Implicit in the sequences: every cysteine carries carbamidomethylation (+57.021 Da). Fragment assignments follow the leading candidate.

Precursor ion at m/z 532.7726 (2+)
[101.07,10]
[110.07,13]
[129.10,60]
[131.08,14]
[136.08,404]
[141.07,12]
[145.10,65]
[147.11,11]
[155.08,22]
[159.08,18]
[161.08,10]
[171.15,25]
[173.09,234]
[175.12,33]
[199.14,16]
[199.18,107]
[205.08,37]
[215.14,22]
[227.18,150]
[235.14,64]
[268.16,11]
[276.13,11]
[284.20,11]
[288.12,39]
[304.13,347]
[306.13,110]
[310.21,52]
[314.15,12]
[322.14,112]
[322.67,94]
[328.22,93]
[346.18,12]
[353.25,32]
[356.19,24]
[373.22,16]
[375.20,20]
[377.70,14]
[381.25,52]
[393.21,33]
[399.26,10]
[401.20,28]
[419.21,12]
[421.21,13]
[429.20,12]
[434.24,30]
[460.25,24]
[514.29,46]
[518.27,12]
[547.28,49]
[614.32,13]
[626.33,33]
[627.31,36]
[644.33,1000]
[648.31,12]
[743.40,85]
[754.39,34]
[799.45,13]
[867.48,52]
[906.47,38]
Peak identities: 131.08 a2 | 136.08 imm(Y) | 141.07 b2-H2O | 159.08 b2 | 175.12 y1 | 304.13 b3-H2O | 322.14 b3 | 322.67 y6²⁺ | 356.19 y3-NH3 | 373.22 y3 | 393.21 a4 | 421.21 b4 | 460.25 y4 | 547.28 y5 | 626.33 y6-H2O | 627.31 y6-NH3 | 644.33 y6 | 743.40 y7 | 906.47 y8
First choice: GTYVPSSPTR
How sure: very high
Other contenders: none found
Modified residues: none
Chemical formula: C46H73N13O16
Bonds covered: 7 of 9
Protein's organism: Homo sapiens
Observed mass: 1063.531 Da
Order taken from the database: G1-T2, P8-T9

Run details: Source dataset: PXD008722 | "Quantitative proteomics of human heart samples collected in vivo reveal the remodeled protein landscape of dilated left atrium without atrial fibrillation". Species of origin: Homo sapiens. Recorded for this sample: material: right atrium biopsy; clinical group: mitral valve regurgitation; fraction: 1. The proteins had been digested by trypsin. Spectra from Q Exactive, fragmentation method HCD.